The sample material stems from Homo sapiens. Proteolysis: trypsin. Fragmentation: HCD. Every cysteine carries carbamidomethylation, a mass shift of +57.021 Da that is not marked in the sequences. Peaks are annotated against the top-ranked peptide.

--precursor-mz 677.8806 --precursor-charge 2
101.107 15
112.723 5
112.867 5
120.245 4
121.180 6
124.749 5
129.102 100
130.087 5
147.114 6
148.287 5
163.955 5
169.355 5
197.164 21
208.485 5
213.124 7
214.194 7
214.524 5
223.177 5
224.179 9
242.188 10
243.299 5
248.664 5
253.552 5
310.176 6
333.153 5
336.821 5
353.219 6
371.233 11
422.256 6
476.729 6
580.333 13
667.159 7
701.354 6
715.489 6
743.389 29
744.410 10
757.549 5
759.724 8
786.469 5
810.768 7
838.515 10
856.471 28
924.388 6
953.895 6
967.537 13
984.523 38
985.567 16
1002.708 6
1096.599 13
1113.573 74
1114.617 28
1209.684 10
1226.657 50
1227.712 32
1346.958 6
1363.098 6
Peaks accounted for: 147.114 -> y1 +K, 310.176 -> y2 +Y, 743.389 -> y5 +YNR, 856.471 -> y6 +L, 984.523 -> y7 +Q, 1113.573 -> y8 +E, 1226.657 -> y9 +L, 242.188 -> b2 +KL, 371.233 -> b3 +E, 129.102 -> y1-H2O, 130.087 -> y1-NH3, 224.179 -> b2-H2O, 353.219 -> b3-H2O, 101.107 -> a1, 214.194 -> a2
Proposed peptide: KLEQLYNRYK
How sure: near certain
Runners-up: -
Chemical formula: C62H99N17O17 | Theoretical neutral mass: 1353.7405 Da | Backbone bonds with an ion: 7 of 9 | Order taken from the database: Y6-R8